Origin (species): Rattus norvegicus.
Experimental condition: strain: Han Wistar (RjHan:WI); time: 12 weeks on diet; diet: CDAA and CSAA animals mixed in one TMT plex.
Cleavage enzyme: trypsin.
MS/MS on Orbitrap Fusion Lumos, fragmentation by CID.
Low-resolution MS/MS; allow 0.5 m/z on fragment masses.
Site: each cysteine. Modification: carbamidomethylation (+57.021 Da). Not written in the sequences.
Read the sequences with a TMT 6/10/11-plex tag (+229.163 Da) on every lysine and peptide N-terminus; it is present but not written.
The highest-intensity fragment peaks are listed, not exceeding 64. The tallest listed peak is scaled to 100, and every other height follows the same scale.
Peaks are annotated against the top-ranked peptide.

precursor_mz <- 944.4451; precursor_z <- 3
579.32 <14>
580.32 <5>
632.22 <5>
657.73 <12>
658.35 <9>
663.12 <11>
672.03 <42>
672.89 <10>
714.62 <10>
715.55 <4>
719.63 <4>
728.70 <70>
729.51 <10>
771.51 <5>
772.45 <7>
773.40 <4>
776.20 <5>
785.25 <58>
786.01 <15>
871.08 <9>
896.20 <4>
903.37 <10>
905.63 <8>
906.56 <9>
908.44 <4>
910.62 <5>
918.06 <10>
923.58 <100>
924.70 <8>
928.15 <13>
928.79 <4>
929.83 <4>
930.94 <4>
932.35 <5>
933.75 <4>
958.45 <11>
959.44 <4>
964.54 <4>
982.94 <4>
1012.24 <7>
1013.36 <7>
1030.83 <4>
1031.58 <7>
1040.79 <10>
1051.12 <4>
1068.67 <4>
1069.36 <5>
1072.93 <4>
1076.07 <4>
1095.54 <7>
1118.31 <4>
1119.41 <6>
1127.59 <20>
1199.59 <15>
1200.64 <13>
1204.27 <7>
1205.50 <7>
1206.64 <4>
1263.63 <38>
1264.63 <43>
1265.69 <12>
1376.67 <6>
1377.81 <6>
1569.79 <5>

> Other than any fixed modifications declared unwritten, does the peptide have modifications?
Yes, the peptide carries oxidation on M14.

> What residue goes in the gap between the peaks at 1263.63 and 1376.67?
Between the peaks lies a gap of 113.04, matching leucine or isoleucine (L/I), for which the residue mass is 113.08.

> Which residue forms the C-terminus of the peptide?
That is arginine (R).

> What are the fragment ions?
m/z 579.32: y5
m/z 905.63: y8
m/z 1263.63: y11
m/z 632.22: y11++
m/z 1376.67: y12
m/z 772.45: b5
m/z 958.45: b7
m/z 1205.50: b9
m/z 672.03: b10++
m/z 728.70: b11++
m/z 785.25: b12++
m/z 580.32: y5 M+1
m/z 773.40: b5 M+1
m/z 959.44: b7 M+1
m/z 1206.64: b9 M+1
m/z 1377.81: y12 M+1

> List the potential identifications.
ALENDADCSHLLPM[Oxidation]NPNDGSLFR
Conf.: high
Next best: none